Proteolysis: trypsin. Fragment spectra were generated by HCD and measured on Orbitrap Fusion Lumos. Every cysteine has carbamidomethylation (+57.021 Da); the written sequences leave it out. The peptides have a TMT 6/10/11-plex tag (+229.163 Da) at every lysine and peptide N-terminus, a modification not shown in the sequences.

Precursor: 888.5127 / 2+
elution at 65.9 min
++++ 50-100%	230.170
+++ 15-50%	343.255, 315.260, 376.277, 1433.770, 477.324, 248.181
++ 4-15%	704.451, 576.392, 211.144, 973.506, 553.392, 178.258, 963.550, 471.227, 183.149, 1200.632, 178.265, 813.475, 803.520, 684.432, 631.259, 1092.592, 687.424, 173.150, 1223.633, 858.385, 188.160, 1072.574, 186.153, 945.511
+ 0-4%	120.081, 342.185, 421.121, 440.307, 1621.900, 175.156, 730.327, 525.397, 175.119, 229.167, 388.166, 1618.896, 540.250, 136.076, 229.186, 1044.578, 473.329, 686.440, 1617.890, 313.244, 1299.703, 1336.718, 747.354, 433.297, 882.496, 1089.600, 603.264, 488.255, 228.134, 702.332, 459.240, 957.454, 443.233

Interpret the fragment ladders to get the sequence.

The neutral mass is 1775.011 Da for the 2+ precursor at m/z 888.5127.

For the y series, read from the C-terminus and start from water plus a proton (19.018):
y1 376.277: +357.259 = K(+229.16)
y2 477.324: +101.047 = T
y3 576.392: +99.068 = V
y4 704.451: +128.059 = Q
y5 803.520: +99.069 = V
y6 963.550: +160.030 = C(+57.02)
y7 1092.592: +129.042 = E
y8 1223.633: +131.041 = M
y9 1336.718: +113.085 = L/I
y10 1433.770: +97.052 = P
From the last y ion to the intact peptide (MH+): 342.25 = L/I with the terminal +229.16

b ions read from the N-terminal end; the starting point is a proton (1.007):
b1 343.255: +342.248 = L/I with the terminal +229.16
b2 440.307: +97.052 = P
b3 553.392: +113.085 = L/I
b4 684.432: +131.040 = M
b5 813.475: +129.043 = E
b6 973.506: +160.031 = C(+57.02)
b7 1072.574: +99.068 = V
b8 1200.632: +128.058 = Q
b9 1299.703: +99.071 = V
From the end of the b ladder to the whole peptide (MH+, less water): 458.30 = a gap, perhaps K(+229.16) + T

Calculated mass 1775.009 Da; matched peptide LPLMECVQVTK. The mass differences alone cannot distinguish L from I.

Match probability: 99%
Interpreted peaks: 230.170 intact tag | 343.255 b1 | 315.260 a1 | 376.277 y1 | 1433.770 y10 | 477.324 y2 | 704.451 y4 | 576.392 y3 | 211.144 internal PL | 973.506 b6 | 553.392 b3 | 963.550 y6 | 471.227 internal PLME | 183.149 internal PL-CO | 1200.632 b8 | 813.475 b5 | 803.520 y5 | 684.432 b4 | 631.259 internal PLMEC | 1092.592 y7 | 687.424 y4-NH3 | 1223.633 y8 | 1072.574 b7 | 945.511 a6 | 342.185 internal PLM | 421.121 internal MEC | 440.307 b2 | 730.327 internal PLMECV | 525.397 a3 | 388.166 internal CVQ | 1044.578 a7 | 686.440 y4-H2O | 1299.703 b9 | 1336.718 y9 | 228.134 internal VQ